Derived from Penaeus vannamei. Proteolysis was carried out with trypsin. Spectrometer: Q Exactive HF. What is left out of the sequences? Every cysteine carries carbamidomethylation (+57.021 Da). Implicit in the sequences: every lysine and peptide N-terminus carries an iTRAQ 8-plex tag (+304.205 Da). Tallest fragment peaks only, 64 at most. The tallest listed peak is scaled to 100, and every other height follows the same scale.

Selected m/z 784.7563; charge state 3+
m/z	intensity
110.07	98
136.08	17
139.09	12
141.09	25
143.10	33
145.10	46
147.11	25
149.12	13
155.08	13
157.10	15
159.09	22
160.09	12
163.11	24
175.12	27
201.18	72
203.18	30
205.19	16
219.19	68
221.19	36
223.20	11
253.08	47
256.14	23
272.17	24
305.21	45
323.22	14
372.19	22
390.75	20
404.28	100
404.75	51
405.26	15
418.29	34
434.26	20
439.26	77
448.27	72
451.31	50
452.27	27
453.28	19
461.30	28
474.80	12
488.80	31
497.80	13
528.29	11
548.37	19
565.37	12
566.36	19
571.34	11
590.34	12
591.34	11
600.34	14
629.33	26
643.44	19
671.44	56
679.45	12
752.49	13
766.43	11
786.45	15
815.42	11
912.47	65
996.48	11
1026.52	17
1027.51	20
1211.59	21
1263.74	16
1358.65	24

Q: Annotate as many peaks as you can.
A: 175.12 -> y_1+ +R, 272.17 -> y_2+ +P, 528.29 -> y_4+ +QQ, 629.33 -> y_5+ +T, 815.42 -> y_6+ +W, 912.47 -> y_7+ +P, 1211.59 -> y_10+ +GQN, 1358.65 -> y_11+ +F, 404.28 -> b_1+ +V, 461.30 -> b_2+ +G, 671.44 -> b_4+ +PL, 404.75 -> b_5++ +H, 448.27 -> b_6++ +S, 497.80 -> b_7++ +V, 571.34 -> b_8++ +F, 439.26 -> b_6-H2O++, 488.80 -> b_7-H2O++, 643.44 -> a_4+, 155.08 -> int GP, 110.07 -> imm H, 159.09 -> imm W

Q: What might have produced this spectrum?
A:
1. VGPLHSVFGQNPWTQQPR, probability 99%

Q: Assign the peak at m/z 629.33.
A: mz=629.33; ion=y_5+; description=the last 5 residues (TQQPR), charge 1+